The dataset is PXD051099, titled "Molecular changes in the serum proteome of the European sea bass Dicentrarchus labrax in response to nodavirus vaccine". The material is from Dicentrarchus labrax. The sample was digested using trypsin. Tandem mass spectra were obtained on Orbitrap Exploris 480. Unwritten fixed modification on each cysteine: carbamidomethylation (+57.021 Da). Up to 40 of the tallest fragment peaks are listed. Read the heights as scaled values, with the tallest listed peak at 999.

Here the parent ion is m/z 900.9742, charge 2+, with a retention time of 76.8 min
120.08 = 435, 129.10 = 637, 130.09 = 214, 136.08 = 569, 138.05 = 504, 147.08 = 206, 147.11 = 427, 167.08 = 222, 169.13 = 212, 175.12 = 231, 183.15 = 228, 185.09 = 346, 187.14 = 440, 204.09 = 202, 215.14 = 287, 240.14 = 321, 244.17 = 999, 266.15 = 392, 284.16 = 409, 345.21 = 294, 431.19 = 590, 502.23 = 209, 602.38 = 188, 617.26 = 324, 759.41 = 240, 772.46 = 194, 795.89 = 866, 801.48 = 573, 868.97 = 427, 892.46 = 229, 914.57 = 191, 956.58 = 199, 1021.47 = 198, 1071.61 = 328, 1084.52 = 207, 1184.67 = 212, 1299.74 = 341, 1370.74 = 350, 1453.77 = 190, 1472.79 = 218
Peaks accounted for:
m/z 129.10: y1-H2O
m/z 130.09: y1-NH3
m/z 147.11: y1
m/z 167.08: b2-H2O
m/z 185.09: b2
m/z 187.14: internal IT-CO
m/z 215.14: internal IT
m/z 244.17: y2
m/z 266.15: b3-H2O
m/z 284.16: b3
m/z 345.21: y3
m/z 431.19: b4
m/z 502.23: b5
m/z 617.26: b6
m/z 759.41: y14++
m/z 772.46: y7
m/z 868.97: prec-CH4SO++
m/z 892.46: prec-NH3++
m/z 956.58: y9
m/z 1071.61: y10
m/z 1299.74: y12
m/z 1370.74: y13
Peptide call: [Delta:H(2)C(2)]-ASVM[Oxidation]ADIDALKADITPK 90%
Precursor mass error: -0.0 ppm
Taxon: Dicentrarchus labrax
Order taken from the database: A1-S2, A9-L10, K11-I14